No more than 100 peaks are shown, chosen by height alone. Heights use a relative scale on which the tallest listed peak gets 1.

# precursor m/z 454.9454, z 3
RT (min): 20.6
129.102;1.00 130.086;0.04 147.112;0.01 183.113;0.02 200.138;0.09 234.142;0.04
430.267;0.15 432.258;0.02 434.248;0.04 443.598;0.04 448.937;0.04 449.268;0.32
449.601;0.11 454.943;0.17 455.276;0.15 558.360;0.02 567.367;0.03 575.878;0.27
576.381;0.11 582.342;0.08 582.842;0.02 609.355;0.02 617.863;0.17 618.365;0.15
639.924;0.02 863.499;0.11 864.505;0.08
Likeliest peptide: KATAKPAHKPVSK (confidence 99%)
Monoisotopic mass: 1361.8143 Da
Error: +0.0 ppm
Backbone bonds with an ion: 7 of 12
Protein match: Translation initiation factor 2 (PP_4196, Q88FA2)
Taxon: Pseudomonas putida
Measured neutral mass: 1361.814 Da
Annotated peaks:
y1-H2O: 129.10
p-NH3 3+: 449.27
p 3+: 454.94
y12 2+: 617.86
y4: 430.27
p 3+ M+1: 455.28
y12 2+ M+1: 618.37
y8: 863.50
p-NH3 3+ M+1: 449.60
b2: 200.14
y11 2+: 582.34
y8 M+1: 864.51
y2: 234.14
y1-NH3: 130.09
internal KPAH: 434.25
p-H2O 3+: 448.94
b2-NH3: 183.11
y5: 558.36
y12-NH3 2+: 609.36
y11 2+ M+1: 582.84
y8 2+: 432.26
y1: 147.11

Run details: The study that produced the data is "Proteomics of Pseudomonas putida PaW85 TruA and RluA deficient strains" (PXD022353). Organism: Pseudomonas putida KT2440. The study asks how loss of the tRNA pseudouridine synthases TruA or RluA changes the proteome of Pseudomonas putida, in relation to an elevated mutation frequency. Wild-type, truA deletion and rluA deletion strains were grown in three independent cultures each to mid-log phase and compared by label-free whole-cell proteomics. Sample details: strain: PaW85 (KT2440 isogenic); material: whole cells; genotype: truA deletion; medium: M9 glucose + casamino acids; time: mid-log phase. Peptides were generated by digestion with trypsin. Acquisition was done on LTQ Orbitrap XL.